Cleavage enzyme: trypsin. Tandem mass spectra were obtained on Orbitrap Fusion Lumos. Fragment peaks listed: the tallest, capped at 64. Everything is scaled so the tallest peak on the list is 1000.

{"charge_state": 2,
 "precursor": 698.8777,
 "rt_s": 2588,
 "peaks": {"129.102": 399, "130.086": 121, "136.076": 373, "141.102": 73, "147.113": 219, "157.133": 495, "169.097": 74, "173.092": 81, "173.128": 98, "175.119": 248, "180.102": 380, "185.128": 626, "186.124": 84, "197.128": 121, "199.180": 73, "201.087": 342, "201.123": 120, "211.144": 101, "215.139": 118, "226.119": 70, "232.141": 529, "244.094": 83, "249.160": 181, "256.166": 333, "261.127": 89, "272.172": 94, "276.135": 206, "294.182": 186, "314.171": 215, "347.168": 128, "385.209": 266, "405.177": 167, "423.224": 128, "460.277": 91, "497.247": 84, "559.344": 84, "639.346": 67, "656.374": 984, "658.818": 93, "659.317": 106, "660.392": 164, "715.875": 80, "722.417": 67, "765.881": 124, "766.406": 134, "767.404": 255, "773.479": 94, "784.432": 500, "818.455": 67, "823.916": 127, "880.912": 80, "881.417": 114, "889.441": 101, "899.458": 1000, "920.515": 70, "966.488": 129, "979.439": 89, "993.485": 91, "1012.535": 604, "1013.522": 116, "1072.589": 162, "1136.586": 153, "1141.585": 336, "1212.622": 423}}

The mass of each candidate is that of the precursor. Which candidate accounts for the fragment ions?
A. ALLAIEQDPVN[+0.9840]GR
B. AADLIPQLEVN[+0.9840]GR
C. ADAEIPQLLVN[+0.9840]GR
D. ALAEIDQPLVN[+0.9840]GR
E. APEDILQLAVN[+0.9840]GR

D, ALAEIDQPLVN[+0.9840]GR. Matched b and y ions: 5 for A, 3 for B, 3 for C, 12 for D and 6 for E.

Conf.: 99%
Assignments: y8 899.458, y6 656.374, b2 185.128, y9 1012.535, y2 232.141, y7 784.432, a2 157.133, y11 1212.622, int. AE 201.087, y10 1141.585, b3 256.166, b4 385.209, y7-NH3 767.404, y1 175.119, int. LAE 314.171, y3 347.168, int. PL 211.144, int. DQ 244.094, int. AE-CO 173.092, int. QP 226.119, y6-NH3 639.346